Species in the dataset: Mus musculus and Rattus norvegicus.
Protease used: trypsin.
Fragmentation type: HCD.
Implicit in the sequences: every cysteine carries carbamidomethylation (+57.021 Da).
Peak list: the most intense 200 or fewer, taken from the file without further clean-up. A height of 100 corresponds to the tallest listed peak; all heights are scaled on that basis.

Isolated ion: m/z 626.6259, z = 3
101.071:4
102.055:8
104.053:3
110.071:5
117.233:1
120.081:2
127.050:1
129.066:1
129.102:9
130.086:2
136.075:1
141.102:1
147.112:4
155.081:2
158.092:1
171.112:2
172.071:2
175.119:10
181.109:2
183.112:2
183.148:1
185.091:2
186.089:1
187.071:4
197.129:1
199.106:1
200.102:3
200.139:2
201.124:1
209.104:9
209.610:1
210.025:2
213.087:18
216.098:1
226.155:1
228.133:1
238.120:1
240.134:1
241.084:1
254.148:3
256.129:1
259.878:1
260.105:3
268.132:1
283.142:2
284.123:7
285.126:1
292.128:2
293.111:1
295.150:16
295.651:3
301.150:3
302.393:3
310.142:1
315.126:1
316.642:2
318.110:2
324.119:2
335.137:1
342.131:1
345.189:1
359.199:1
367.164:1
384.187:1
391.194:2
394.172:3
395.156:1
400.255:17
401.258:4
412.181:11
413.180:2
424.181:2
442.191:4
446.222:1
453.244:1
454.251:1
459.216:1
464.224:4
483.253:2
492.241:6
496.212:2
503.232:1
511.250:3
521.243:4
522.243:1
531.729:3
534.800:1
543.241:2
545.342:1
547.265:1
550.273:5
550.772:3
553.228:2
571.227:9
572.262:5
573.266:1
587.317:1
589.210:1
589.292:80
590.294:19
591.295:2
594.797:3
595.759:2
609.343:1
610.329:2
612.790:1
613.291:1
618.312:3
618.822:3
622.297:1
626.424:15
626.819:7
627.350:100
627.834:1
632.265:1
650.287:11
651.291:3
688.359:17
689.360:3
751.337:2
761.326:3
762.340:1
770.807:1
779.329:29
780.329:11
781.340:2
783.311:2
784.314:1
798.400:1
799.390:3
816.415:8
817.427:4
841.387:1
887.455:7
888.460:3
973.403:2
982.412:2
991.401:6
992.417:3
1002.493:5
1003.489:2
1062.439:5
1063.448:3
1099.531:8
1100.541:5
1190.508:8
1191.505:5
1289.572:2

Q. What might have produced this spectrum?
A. {"HAPGTGEEPDAQVPTSER": 0.99}

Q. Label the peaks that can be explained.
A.
101.071: immonium Q
102.055: immonium E
110.071: immonium H
155.081: int(PG)
158.092: y1-NH3
171.112: int(PT-CO)
175.119: y1
181.109: a2
185.091: int(PD-CO)
187.071: int(GE)
197.129: int(VP)
199.106: int(PT)
200.102: int(AQ)
200.139: int(QV-CO)
209.104: b2
213.087: int(PD)
216.098: int(GTG)
228.133: int(QV)
238.120: int(PGT-H2O)
256.129: int(PGT)
284.123: int(PDA)
285.126: int(PDA) M+1
295.150: y5++
295.651: y5++ M+1
315.126: int(DAQ)
316.642: b7-H2O++
324.119: int(EPD-H2O)
342.131: int(EPD)
391.194: y3
412.181: int(PDAQ)
413.180: int(PDAQ) M+1
442.191: int(PGTGE)
464.224: b5
492.241: y4
496.212: b10++
503.232: b6-H2O
511.250: int(PDAQV)
521.243: b6
522.243: b6 M+1
531.729: b11++
550.273: y10++
550.772: y10++ M+1
571.227: int(PGTGEE)
572.262: y5-NH3
573.266: y5-NH3 M+1
589.292: y5
590.294: y5 M+1
591.295: y5 M+2
595.759: b12++
622.297: a7
650.287: b7
651.291: b7 M+1
688.359: y6
689.360: y6 M+1
751.337: a8
761.326: b8-H2O
762.340: b8-H2O M+1
779.329: b8
780.329: b8 M+1
781.340: b8 M+2
798.400: y7-H2O
799.390: y7-NH3
816.415: y7
817.427: y7 M+1
887.455: y8
888.460: y8 M+1
973.403: b10-H2O
991.401: b10
992.417: b10 M+1
1002.493: y9
1003.489: y9 M+1
1062.439: b11
1063.448: b11 M+1
1099.531: y10
1100.541: y10 M+1
1190.508: b12
1191.505: b12 M+1
1289.572: b13